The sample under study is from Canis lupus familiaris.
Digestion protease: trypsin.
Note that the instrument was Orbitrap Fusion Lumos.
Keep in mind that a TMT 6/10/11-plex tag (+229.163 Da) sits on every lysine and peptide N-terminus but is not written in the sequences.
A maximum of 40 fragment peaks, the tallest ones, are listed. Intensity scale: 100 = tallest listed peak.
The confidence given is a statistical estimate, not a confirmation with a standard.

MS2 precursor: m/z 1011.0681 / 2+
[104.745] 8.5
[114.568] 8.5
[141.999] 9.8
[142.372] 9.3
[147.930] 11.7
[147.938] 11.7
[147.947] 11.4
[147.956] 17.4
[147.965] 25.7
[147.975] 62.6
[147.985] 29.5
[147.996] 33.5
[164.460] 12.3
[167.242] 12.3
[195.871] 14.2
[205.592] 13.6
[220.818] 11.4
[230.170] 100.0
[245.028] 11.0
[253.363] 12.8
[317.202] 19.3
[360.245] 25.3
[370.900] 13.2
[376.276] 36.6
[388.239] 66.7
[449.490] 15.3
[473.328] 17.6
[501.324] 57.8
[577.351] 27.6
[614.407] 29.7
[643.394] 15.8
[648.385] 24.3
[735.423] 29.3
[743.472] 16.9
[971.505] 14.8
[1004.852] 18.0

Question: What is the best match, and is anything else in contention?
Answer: SAILQENSTLSASNK
Certainty: high

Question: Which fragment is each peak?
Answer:
376.276 y1
577.351 y3
648.385 y4
735.423 y5
317.202 b1
388.239 b2
501.324 b3
614.407 b4
360.245 a2
473.328 a3
230.170 tag ion

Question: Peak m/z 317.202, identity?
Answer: At m/z 317.202: b1, corresponding to the first residue (S), charge 1+.